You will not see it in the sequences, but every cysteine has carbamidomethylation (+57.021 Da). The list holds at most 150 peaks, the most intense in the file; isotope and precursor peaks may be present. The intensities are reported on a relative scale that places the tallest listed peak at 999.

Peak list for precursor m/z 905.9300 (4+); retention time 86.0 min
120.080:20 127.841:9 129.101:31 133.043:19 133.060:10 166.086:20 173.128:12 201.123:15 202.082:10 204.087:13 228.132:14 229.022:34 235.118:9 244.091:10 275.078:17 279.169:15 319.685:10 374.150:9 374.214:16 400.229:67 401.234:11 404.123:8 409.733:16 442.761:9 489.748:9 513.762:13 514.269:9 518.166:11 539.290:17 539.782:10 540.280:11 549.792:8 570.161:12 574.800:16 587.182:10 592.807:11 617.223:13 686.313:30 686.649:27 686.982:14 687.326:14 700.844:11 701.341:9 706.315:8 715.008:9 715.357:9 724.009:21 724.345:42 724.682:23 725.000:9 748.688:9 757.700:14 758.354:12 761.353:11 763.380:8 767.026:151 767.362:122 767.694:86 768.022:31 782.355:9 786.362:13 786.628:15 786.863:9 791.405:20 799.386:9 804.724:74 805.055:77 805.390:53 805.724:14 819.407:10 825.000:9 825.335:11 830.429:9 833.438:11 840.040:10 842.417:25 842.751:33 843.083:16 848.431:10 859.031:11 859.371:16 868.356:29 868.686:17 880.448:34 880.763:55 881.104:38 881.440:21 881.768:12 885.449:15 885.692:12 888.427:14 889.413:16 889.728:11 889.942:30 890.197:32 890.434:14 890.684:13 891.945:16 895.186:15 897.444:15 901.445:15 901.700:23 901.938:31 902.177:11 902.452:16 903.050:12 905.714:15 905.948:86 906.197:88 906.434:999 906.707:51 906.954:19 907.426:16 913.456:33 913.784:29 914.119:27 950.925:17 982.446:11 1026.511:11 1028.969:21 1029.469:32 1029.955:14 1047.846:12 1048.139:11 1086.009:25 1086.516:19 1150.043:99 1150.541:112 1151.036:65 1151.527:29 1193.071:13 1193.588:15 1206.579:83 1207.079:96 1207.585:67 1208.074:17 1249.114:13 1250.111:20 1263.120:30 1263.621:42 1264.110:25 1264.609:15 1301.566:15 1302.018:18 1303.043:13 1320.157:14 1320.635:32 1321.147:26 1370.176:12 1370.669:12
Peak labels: y_1 = 166.09; y_2 = 279.17; y_8 = 982.45; b_3 = 400.23; b_6²⁺ = 374.21; b_7²⁺ = 409.73; b_8²⁺ = 489.75; b_9²⁺ = 539.29; b_10²⁺ = 574.80; b_17²⁺ = 1028.97; b_17³⁺ = 686.31; b_18³⁺ = 724.01; b_19²⁺ = 1150.04; b_19³⁺ = 767.03; b_20²⁺ = 1206.58; b_20³⁺ = 804.72; b_21²⁺ = 1263.12; b_21³⁺ = 842.42; b_22²⁺ = 1320.16; b_22³⁺ = 880.45; b_23³⁺ = 913.46; b_26³⁺ = 1047.85; y_6-NH3 = 706.32; prec-H2O⁴⁺ = 901.45; internal-SL-CO = 173.13; internal-SL = 201.12; internal-NS = 202.08; internal-IN = 228.13; internal-PH = 235.12; internal-NE = 244.09; internal-CN = 275.08; internal-NVC = 374.15; internal-QCD = 404.12; internal-CNEN = 518.17; imm. F = 120.08; imm. C(cam) = 133.04; b_3 isotope = 401.23; b_17³⁺ isotope = 686.65; b_17³⁺ 2nd isotope = 686.98; b_18³⁺ isotope = 724.35; b_18³⁺ 2nd isotope = 724.68; b_19³⁺ isotope = 767.36; b_19³⁺ 2nd isotope = 767.69; b_19³⁺ 3rd isotope = 768.02; b_20³⁺ isotope = 805.06; b_20³⁺ 2nd isotope = 805.39; b_20³⁺ 3rd isotope = 805.72; b_21³⁺ isotope = 842.75; b_21³⁺ 2nd isotope = 843.08; prec-H2O⁴⁺ isotope = 901.70; b_23³⁺ isotope = 913.78; b_23³⁺ 2nd isotope = 914.12; b_17²⁺ isotope = 1029.47; b_19²⁺ isotope = 1150.54; b_19²⁺ 2nd isotope = 1151.04; b_20²⁺ isotope = 1207.08; b_20²⁺ 2nd isotope = 1207.59; b_21²⁺ isotope = 1263.62
ID: KRDPHLACVAYERGQCDLELINVCNENSLF
Estimated probability: 99%
Could also be: none found
Modified residues: only the fixed ones | Formula: C153H242N46O50S3 | Calculated monoisotopic mass: 3619.6970 Da | Error: -1.7 ppm | Bonds covered: 16 of 29 | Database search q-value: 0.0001 | Protein's organism: Homo sapiens | Order not shown by the fragments: K1-D3, P4-L6, Y11-D17, C24-E26, N27-S28

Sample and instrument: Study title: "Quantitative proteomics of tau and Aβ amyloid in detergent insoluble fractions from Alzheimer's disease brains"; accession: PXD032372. Derived from Homo sapiens. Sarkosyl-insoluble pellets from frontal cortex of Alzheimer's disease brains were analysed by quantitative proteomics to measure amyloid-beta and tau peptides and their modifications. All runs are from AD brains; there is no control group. Experimental condition: material: frontal cortex; clinical group: Alzheimer's disease. Proteolysis: Lys-N. Instrument used: Orbitrap Eclipse. Fragmentation used: HCD.